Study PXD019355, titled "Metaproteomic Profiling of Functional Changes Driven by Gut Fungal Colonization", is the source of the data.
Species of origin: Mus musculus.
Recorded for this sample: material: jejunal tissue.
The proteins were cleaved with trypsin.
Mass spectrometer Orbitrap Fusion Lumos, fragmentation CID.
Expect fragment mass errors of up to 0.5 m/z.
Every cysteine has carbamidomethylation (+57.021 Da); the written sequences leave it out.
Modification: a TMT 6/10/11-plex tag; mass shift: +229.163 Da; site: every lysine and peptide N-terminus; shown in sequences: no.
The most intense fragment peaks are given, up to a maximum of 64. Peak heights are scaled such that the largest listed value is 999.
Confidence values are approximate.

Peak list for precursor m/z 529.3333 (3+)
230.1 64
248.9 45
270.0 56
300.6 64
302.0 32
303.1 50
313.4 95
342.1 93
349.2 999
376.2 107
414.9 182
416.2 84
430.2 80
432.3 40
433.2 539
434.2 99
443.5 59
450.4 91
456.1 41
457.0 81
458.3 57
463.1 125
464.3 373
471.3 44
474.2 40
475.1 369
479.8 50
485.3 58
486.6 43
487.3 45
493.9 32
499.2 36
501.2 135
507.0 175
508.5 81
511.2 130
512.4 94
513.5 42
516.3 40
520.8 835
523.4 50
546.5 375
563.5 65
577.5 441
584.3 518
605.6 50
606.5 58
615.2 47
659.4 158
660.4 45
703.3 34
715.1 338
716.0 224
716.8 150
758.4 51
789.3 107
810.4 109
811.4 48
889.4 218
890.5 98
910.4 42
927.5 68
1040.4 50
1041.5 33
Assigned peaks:
m/z 349.2: b4++
m/z 520.8: b7++
m/z 433.2: y2+
m/z 577.5: b8++
m/z 546.5: y3+
m/z 464.3: b6++
m/z 889.4: y6+
m/z 414.9: b5++
m/z 659.4: y4+
m/z 810.4: b5-H2O+
m/z 376.2: y1+
m/z 434.2: y2+ M+1
m/z 890.5: y6+ M+1
m/z 416.2: y2-NH3+
m/z 927.5: b6+
m/z 485.3: b2+
m/z 660.4: y4+ M+1
m/z 910.4: b6-NH3+
Peptide call: VRPDMVLLGK
ID confidence: secure
Mods: only the fixed ones
Formula: C66[13C]8H130N16[15N]2O17S
Calculated mass: 1584.9791 Da
Precursor mass error: -0.7 ppm
Share of listed intensity explained: 53%
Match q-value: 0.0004
Protein: Ornithine aminotransferase, mitochondrial (Oat, P29758)
Residues: 283-292
Observed mass: 1584.978 Da
Termini: one end was not made by the enzyme